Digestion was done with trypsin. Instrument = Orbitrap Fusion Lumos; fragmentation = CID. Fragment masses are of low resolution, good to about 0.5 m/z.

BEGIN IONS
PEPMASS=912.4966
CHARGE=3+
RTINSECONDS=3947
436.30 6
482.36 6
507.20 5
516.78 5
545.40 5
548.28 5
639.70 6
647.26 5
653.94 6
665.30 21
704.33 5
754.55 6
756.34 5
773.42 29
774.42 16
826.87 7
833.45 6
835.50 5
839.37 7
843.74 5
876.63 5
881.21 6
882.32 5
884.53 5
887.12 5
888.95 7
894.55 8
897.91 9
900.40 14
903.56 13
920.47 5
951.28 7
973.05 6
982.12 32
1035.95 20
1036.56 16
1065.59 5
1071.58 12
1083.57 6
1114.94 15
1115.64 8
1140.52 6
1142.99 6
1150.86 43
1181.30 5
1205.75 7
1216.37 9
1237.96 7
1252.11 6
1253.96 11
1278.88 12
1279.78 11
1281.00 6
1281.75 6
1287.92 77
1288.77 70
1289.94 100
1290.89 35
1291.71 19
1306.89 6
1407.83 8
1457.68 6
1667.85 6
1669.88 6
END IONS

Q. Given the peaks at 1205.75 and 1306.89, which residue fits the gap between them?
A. Delta = 101.14; match: threonine (T) (residue mass 101.05).

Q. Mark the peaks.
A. y20++ (1150.86), b14++ (982.12), y7 (773.42), b4 (665.30), y17++ (1035.95), y7 13C (774.42), y19++ (1114.94), y18++ (1071.58), y10 (1407.83), y13++ (826.87), y8 (1205.75), y9++ (653.94), y9 (1306.89), b8 (1083.57), b9 (1140.52), b14-H2O++ (973.05), b1 (436.30), b6 (833.45), b7 (920.47), y5 (545.40), b8-H2O (1065.59), b2 (507.20), b18++ (1181.30), y10++ (704.33), b4-H2O (647.26)

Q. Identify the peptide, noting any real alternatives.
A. (+304.21)-MASAPASYGSTTTK(+304.21)PMGLLSR
Conf.: firm

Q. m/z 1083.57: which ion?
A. m/z 1083.57, ion b8, the first 8 residues (MASAPASY), charge 1+.